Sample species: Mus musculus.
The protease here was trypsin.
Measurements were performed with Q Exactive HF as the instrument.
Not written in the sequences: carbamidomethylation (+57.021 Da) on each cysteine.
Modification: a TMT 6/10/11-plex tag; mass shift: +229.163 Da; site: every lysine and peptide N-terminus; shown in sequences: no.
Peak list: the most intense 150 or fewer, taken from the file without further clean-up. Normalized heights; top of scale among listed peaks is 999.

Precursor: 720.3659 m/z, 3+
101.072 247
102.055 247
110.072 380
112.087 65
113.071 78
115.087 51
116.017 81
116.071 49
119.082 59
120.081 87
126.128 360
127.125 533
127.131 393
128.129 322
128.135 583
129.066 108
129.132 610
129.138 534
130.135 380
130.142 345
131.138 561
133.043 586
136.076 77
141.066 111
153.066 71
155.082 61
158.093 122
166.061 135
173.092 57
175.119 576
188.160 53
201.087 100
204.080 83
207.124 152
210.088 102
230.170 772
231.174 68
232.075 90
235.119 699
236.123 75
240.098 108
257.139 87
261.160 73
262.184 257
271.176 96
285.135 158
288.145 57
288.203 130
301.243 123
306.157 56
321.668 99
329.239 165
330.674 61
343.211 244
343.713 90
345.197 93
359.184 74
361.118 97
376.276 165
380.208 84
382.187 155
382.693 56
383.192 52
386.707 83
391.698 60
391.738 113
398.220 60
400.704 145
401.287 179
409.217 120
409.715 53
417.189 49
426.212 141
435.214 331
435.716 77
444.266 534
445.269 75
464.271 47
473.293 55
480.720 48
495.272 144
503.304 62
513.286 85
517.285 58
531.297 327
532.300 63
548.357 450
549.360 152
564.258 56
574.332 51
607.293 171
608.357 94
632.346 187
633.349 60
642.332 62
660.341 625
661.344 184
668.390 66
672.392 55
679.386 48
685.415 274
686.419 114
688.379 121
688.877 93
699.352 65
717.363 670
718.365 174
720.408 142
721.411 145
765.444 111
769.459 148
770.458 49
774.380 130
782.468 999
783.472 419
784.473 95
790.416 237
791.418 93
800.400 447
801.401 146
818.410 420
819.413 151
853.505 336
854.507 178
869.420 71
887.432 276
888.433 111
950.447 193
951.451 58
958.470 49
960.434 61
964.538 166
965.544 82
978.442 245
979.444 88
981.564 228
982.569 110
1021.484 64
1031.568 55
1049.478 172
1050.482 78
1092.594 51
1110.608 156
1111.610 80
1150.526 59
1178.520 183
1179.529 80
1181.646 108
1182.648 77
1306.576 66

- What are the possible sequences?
  VDSEGTCAEQAPHFLLR
Reliability: very high
Close rivals: none

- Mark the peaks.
  m/z 175.119: y1+
m/z 288.203: y2+
m/z 401.287: y3+
m/z 548.357: y4+
m/z 685.415: y5+
m/z 343.211: y5++
m/z 782.468: y6+
m/z 391.738: y6++
m/z 853.505: y7+
m/z 981.564: y8+
m/z 1110.608: y9+
m/z 1181.646: y10+
m/z 329.239: b1+
m/z 444.266: b2+
m/z 531.297: b3+
m/z 660.341: b4+
m/z 717.363: b5+
m/z 818.410: b6+
m/z 978.442: b7+
m/z 1049.478: b8+
m/z 1178.520: b9+
m/z 1306.576: b10+
m/z 158.093: y1-NH3+
m/z 271.176: y2-NH3+
m/z 668.390: y5-NH3+
m/z 765.444: y6-NH3+
m/z 964.538: y8-NH3+
m/z 1092.594: y9-H2O+
m/z 513.286: b3-H2O+
m/z 642.332: b4-H2O+
m/z 699.352: b5-H2O+
m/z 800.400: b6-H2O+
m/z 960.434: b7-H2O+
m/z 301.243: a1+
m/z 503.304: a3+
m/z 632.346: a4+
m/z 790.416: a6+
m/z 950.447: a7+
m/z 1021.484: a8+
m/z 1150.526: a9+
m/z 173.092: internal AE-CO
m/z 201.087: internal AE
m/z 204.080: internal CA-CO
m/z 207.124: internal PH-CO
m/z 232.075: internal CA
m/z 235.119: internal PH
m/z 257.139: internal HF-CO
m/z 261.160: internal FL
m/z 285.135: internal HF
m/z 306.157: internal APH
m/z 361.118: internal CAE
m/z 382.187: internal PHF
m/z 398.220: internal HFL
m/z 495.272: internal PHFL
m/z 608.357: internal PHFLL
m/z 101.072: imm. Q
m/z 102.055: imm. E
m/z 110.072: imm. H
m/z 112.087: imm. R-NH3
m/z 120.081: imm. F
m/z 133.043: imm. C(cam)
m/z 230.170: intact tag
m/z 126.128: tag reporter
m/z 127.125: tag reporter
m/z 127.131: tag reporter
m/z 128.129: tag reporter
m/z 128.135: tag reporter
m/z 129.132: tag reporter
m/z 129.138: tag reporter
m/z 130.135: tag reporter
m/z 130.142: tag reporter
m/z 131.138: tag reporter
m/z 231.174: intact tag M+1
m/z 236.123: internal PH M+1
m/z 343.713: y5++ M+1
m/z 383.192: internal PHF M+1
m/z 445.269: b2+ M+1
m/z 532.300: b3+ M+1
m/z 549.360: y4+ M+1
m/z 633.349: a4+ M+1
m/z 661.344: b4+ M+1
m/z 686.419: y5+ M+1
m/z 718.365: b5+ M+1
m/z 783.472: y6+ M+1
m/z 784.473: y6+ M+2
m/z 791.418: a6+ M+1
m/z 801.401: b6-H2O+ M+1
m/z 819.413: b6+ M+1
m/z 854.507: y7+ M+1
m/z 951.451: a7+ M+1
m/z 965.544: y8-NH3+ M+1
m/z 979.444: b7+ M+1
m/z 982.569: y8+ M+1
m/z 1050.482: b8+ M+1
m/z 1111.610: y9+ M+1
m/z 1179.529: b9+ M+1
m/z 1182.648: y10+ M+1

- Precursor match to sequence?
  Compared with the calculated m/z (720.3633), the error amounts to +3.6 ppm.

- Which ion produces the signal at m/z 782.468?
  What appears at m/z 782.468 is y6+, namely the last 6 residues (PHFLLR), charge 1+.